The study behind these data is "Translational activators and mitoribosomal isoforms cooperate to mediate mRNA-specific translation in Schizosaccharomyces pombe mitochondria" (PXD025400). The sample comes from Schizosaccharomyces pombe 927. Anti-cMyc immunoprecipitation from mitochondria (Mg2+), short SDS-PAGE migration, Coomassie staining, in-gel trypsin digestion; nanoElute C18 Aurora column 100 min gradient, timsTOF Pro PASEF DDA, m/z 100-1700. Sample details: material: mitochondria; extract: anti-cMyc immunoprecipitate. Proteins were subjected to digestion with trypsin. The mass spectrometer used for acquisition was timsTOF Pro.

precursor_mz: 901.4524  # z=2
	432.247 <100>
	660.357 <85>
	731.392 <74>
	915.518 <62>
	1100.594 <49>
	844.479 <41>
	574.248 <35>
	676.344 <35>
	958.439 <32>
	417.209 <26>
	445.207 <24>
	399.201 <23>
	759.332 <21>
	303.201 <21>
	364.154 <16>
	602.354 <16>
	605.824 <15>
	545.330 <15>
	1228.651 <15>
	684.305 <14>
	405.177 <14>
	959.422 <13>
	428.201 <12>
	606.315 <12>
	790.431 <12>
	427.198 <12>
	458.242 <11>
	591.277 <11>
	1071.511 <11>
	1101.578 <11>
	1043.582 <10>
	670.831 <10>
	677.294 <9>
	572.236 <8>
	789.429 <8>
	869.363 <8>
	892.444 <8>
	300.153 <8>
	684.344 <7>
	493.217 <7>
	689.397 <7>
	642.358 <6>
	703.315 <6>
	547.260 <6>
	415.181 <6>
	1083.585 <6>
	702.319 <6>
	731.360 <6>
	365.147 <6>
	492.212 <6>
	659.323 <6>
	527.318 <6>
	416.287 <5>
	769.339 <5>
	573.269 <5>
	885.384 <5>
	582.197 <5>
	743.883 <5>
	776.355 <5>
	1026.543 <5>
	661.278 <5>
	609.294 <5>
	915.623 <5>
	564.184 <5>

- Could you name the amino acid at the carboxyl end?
  That is lysine (K).

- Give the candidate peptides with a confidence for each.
  (-17.03)-QVSFEQGQALADELGVK 99%

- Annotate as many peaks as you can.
  y3 = 303.201 | y4 = 416.287 | y5 = 545.330 | y6 = 660.357 | y7 = 731.392 | y8 = 844.479 | y9 = 915.518 | y10 = 1043.582 | y11 = 1100.594 | y12 = 1228.651 | b4 = 445.207 | b5 = 574.248 | b6 = 702.319 | b7 = 759.332 | b9 = 958.439 | b10 = 1071.511 | y5-H2O = 527.318 | y10-NH3 = 1026.543 | y12-H2O^2 = 605.824 | y12-NH3^2 = 606.315 | y13-NH3^2 = 670.831 | y14-H2O^2 = 743.883 | b4-H2O = 427.198 | b6-H2O = 684.305 | p-H2O^2 = 892.444 | LAD internal = 300.153 | FEQ internal = 405.177 | DELG internal = 415.181 | SFEQ internal = 492.212

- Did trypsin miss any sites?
  None were missed.

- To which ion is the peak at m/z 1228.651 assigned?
  Ion y12 is the peak at m/z 1228.651: the last 12 residues (QGQALADELGVK), charge 1+.